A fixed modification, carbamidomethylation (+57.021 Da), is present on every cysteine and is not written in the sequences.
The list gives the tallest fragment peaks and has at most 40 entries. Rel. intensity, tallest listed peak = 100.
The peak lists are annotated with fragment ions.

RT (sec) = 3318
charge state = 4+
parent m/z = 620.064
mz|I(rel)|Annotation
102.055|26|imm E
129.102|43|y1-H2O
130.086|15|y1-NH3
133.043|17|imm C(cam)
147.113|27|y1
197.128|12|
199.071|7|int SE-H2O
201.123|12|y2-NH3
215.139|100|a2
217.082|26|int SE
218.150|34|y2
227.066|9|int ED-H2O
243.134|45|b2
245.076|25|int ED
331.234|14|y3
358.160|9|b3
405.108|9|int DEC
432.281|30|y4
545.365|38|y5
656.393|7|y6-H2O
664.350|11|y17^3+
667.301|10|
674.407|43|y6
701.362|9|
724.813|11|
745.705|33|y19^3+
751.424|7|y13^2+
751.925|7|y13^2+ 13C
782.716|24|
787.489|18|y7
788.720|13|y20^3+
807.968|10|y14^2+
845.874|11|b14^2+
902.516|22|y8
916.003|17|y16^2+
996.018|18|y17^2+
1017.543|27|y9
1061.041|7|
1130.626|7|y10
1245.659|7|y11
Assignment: LEDECSELKKDIDDLELTLAK (0.99)
Modifications: only the fixed ones
Formula: C105H177N25O41S
Share of listed intensity explained: 91%
Bonds covered: 18 of 20
Stretches of unproven order: S6-E7

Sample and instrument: Species: Homo sapiens. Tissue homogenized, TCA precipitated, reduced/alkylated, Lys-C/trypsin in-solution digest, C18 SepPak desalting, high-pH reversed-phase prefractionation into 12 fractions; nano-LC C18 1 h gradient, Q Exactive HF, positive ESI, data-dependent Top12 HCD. The sample: material: right atrium biopsy; clinical group: mitral valve regurgitation; fraction: 11. Cleaved with trypsin. Precursor fragmentation: HCD.